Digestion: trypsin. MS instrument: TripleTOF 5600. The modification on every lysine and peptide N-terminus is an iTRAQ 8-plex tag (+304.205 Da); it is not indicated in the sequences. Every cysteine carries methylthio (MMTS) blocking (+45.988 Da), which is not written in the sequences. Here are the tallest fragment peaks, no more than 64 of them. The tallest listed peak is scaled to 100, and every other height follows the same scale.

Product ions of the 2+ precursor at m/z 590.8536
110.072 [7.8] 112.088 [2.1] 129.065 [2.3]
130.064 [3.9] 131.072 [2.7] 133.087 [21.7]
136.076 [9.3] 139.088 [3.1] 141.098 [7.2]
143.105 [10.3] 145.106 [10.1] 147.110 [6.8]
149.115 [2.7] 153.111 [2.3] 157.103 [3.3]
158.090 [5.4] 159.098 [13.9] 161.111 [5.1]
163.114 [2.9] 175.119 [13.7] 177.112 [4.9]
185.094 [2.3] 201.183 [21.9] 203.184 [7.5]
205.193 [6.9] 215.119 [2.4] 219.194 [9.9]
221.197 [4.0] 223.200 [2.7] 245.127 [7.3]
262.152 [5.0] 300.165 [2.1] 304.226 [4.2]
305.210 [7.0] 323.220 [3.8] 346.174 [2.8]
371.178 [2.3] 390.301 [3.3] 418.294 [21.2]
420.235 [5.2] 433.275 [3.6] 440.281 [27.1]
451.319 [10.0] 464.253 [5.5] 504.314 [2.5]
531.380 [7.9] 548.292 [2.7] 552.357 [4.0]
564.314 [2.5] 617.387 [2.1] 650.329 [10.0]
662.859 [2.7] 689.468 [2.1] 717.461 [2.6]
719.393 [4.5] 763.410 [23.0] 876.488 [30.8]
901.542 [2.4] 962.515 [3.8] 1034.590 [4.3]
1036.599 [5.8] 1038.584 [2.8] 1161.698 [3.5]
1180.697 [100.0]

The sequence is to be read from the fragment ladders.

Precursor neutral mass is 1179.693 Da (m/z 590.8536, charge state 2+).

From the C-terminus, the y series, with water plus one proton (19.018) as its origin:
y1 175.119: +156.101 = R
y2 262.152: +87.033 = S
y4 464.253: +202.101 = maybe T + T
y5 650.329: +186.076 = W
y6 763.410: +113.081 = L/I
Last y -> MH+ (whole peptide): 417.29 = L/I with the terminal +304.21

b fragments, read from the N-terminus, starting with one proton (1.007):
b1 418.294: +417.287 = L/I with the terminal +304.21
b2 531.380: +113.086 = L/I
b3 717.461: +186.081 = W

Putting the steps together: LLW<gap 202.101>SR. This is not a full sequence. Each L may be isoleucine.

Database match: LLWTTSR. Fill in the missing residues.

202.101: TT, 202.095 by calculation
Total: 1179.692 Da calculated, 1179.693 Da from the precursor.

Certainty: secure
Labelled peaks: 112.088 -> R-NH3 immonium; 158.090 -> y1-NH3; 175.119 -> y1; 245.127 -> y2-NH3; 262.152 -> y2; 346.174 -> y3-NH3; 390.301 -> a1; 418.294 -> b1; 464.253 -> y4; 531.380 -> b2; 650.329 -> y5; 689.468 -> a3; 717.461 -> b3; 763.410 -> y6; 901.542 -> b5-H2O; 1180.697 -> precursor